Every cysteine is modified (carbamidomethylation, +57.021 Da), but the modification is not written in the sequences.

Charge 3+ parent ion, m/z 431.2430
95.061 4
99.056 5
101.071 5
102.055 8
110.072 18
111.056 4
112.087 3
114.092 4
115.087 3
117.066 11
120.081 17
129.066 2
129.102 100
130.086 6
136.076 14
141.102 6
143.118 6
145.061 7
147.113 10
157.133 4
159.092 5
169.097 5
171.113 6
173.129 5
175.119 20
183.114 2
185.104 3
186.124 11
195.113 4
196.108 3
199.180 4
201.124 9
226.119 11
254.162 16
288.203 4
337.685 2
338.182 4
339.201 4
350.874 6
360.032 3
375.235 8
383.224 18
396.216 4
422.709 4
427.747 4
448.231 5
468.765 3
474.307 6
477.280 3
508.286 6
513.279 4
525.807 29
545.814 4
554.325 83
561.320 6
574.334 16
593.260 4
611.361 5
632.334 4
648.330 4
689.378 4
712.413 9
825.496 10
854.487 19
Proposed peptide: GSPPQLTHVTVR
Confidence in the match: 99%
Mods: none; Molecular formula: C56H94N18O17; Matched intensity: 30%; Bond coverage: 9 of 11; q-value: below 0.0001; Source protein: Protocadherin-16 (DCHS1, Q96JQ0); Position in protein: 1727-1738; Organism: Homo sapiens; Residues whose order the peaks leave open: G1-S2, T10-V11
Annotated peaks:
y_9^2	525.807
y_1	175.119
y_10^3	383.224
imm H	110.072
y_10^2	574.334
a_2	117.066
y_7	825.496
y_6	712.413
y_3	375.235
b_2	145.061
y_4	474.307
y_9^3	350.874
imm Q	101.071
y_5	611.361
THV internal	338.182
PQL internal	339.201
imm R-17	112.087
y_8^2	477.280
y_8-17^2	468.765

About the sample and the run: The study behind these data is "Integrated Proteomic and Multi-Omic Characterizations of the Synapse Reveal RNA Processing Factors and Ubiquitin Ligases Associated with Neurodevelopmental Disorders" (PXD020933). Species in the dataset: Homo sapiens and Mus musculus. Experimental condition: strain: hiPSC-derived induced neurons; material: induced neurons; time: 3 weeks; extract: postsynaptic density fraction. Enzyme used for proteolysis: trypsin. MS/MS on Q Exactive, fragmentation by HCD.